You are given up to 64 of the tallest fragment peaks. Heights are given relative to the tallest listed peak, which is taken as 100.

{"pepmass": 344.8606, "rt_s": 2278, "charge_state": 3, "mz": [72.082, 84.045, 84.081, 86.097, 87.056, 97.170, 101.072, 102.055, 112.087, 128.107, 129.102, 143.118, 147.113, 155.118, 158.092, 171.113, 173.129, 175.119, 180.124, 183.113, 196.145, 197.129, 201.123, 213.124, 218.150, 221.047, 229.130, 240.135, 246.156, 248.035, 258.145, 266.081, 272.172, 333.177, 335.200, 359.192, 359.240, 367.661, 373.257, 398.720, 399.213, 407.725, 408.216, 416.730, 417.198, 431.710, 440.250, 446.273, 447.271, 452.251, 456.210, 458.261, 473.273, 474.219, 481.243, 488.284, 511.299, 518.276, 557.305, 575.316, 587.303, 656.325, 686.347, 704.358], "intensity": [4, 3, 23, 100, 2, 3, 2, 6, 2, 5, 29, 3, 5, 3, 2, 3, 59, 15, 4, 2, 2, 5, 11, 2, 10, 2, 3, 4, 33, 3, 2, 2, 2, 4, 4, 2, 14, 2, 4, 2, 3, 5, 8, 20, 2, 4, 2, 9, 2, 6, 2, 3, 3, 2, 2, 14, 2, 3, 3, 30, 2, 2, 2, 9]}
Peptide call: SIKEESLAR (confident, 99%)
Mods: none
Theoretical neutral mass: 1031.5611 Da
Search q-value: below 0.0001
From protein: Ribosome quality control complex subunit NEMF homolog (Clbn, Q9VBX1)
Protein positions: 966-974
Measured neutral mass: 1031.560 Da
Peak annotations: 175.119 = y1, 246.156 = y2, 359.240 = y3, 180.124 = y3 2+, 446.273 = y4, 575.316 = y5, 704.358 = y6, 416.730 = y7 2+, 473.273 = y8 2+, 201.123 = b2, 458.261 = b4, 587.303 = b5, 158.092 = y1-NH3, 229.130 = y2-NH3, 557.305 = y5-H2O, 686.347 = y6-H2O, 407.725 = y7-H2O 2+, 408.216 = y7-NH3 2+, 183.113 = b2-H2O, 440.250 = b4-H2O, 656.325 = b6-H2O, 173.129 = a2, 240.135 = int KE-H2O, 258.145 = int KE, 474.219 = int KEES, 84.045 = Imm-E-H2O, 84.081 = Imm-K-NH3, 86.097 = Imm-L/I, 102.055 = Imm-E, 112.087 = Imm-R-NH3

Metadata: The sample material stems from Drosophila melanogaster. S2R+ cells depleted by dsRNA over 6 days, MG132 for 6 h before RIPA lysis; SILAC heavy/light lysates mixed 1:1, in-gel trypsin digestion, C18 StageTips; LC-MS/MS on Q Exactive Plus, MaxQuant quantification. The sample: strain: S2R+; material: cells; genotype: control knockdown (lacZ dsRNA). Peptides were produced with trypsin as the protease. MS instrument: Q Exactive Plus | fragmentation: HCD.